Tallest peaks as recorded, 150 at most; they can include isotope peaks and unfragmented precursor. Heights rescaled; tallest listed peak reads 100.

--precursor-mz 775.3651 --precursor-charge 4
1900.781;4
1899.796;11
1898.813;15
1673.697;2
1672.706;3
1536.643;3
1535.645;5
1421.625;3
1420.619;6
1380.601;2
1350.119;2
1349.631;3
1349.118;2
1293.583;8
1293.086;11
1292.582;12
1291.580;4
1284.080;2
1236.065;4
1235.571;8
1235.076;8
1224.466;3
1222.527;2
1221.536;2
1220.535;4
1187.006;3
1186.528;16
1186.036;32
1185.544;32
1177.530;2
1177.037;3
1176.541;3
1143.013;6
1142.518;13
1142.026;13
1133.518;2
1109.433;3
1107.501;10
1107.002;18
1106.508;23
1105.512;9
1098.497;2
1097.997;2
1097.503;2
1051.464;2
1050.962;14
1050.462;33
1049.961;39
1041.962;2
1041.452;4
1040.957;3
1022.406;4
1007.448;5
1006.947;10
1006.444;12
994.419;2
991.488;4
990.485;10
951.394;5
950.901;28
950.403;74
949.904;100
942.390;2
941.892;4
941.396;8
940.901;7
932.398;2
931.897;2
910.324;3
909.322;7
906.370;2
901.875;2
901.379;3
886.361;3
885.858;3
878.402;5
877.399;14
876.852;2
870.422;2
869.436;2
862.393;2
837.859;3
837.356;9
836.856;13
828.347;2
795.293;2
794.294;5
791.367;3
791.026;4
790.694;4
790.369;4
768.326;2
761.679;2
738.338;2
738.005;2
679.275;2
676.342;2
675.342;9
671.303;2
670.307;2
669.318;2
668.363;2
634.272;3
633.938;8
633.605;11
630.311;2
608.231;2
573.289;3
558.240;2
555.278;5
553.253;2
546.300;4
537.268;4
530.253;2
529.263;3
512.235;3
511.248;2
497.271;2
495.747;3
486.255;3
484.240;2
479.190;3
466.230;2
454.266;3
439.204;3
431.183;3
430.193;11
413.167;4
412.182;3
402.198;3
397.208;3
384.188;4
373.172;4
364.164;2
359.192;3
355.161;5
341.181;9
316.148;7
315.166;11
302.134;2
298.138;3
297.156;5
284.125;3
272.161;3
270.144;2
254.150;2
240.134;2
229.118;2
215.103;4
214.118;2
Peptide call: TVNSLN[Deamidated]VSAISIPEHDEADDISDENREK - confident
Mass error: -0.3 ppm; Explained intensity: 85%; Protein's organism: Cricetulus griseus; Order taken from the database: T1-N3, N25-K28
Peak annotations: 546.300 y4, 675.342 y5, 790.369 y6, 877.399 y7, 439.204 y7++, 990.485 y8, 495.747 y8++, 1105.512 y9, 1220.535 y10, 1291.580 y11, 1420.619 y12, 1535.645 y13, 768.326 y13++, 1672.706 y14, 836.856 y14++, 558.240 y14+++, 901.379 y15++, 1898.813 y16, 949.904 y16++, 633.605 y16+++, 1006.444 y17++, 671.303 y17+++, 1049.961 y18++, 1106.508 y19++, 738.005 y19+++, 1142.026 y20++, 761.679 y20+++, 1185.544 y21++, 1235.076 y22++, 1292.582 y23++, 1349.118 y24++, 315.166 b3, 402.198 b4, 630.311 b6, 828.347 y14-NH3++, 940.901 y16-H2O++, 1040.957 y18-H2O++, 1097.503 y19-H2O++, 1176.541 y21-H2O++, 297.156 b3-H2O, 298.138 b3-NH3, 384.188 b4-H2O, 497.271 b5-H2O, 869.436 b9-H2O, 870.422 b9-NH3, 214.118 internal VN, 215.103 internal N[Deamidated]V, 229.118 internal LN[Deamidated], 254.150 internal SAI-H2O, 272.161 internal SAI, 284.125 internal N[Deamidated]VS-H2O, 302.134 internal N[Deamidated]VS, 316.148 internal SLN[Deamidated], 359.192 internal SAIS, 364.164 internal PEH, 373.172 internal N[Deamidated]VSA, 430.193 internal NSLN[Deamidated], 479.190 internal PEHD, 608.231 internal PEHDE, 633.938 y16+++ 13C, 634.272 y16+++ 13C2, 676.342 y5 13C, 738.338 y19+++ 13C, 791.367 y6 13C, 837.356 y14++ 13C, 837.859 y14++ 13C2, 878.402 y7 13C, 901.875 y15++ 13C, 941.396 y16-H2O++ 13C, 941.892 y16-H2O++ 13C2, 942.390 y16-H2O++ 13C3, 950.403 y16++ 13C, 950.901 y16++ 13C2, 991.488 y8 13C, 1006.947 y17++ 13C, 1007.448 y17++ 13C2, 1041.452 y18-H2O++ 13C, 1041.962 y18-H2O++ 13C2, 1050.462 y18++ 13C, 1050.962 y18++ 13C2, 1051.464 y18++ 13C3, 1097.997 y19-H2O++ 13C, 1098.497 y19-H2O++ 13C2, 1107.002 y19++ 13C, 1107.501 y19++ 13C2, 1142.518 y20++ 13C, 1143.013 y20++ 13C2, 1177.037 y21-H2O++ 13C, 1177.530 y21-H2O++ 13C2, 1186.036 y21++ 13C, 1186.528 y21++ 13C2, 1221.536 y10 13C, 1235.571 y22++ 13C, 1236.065 y22++ 13C2, 1293.086 y23++ 13C, 1293.583 y23++ 13C2, 1349.631 y24++ 13C, 1421.625 y12 13C, 1536.643 y13 13C, 1673.697 y14 13C

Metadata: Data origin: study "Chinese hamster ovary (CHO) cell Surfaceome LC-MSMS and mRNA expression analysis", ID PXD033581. The sample under study is from Cricetulus griseus. The sample: strain: CHO cells; material: cells; extract: cell surface capture N-glycopeptides (biotin hydrazide, streptavidin, PNGaseF release). Protease: trypsin. The experiment used Q Exactive HF-X as its mass spectrometer.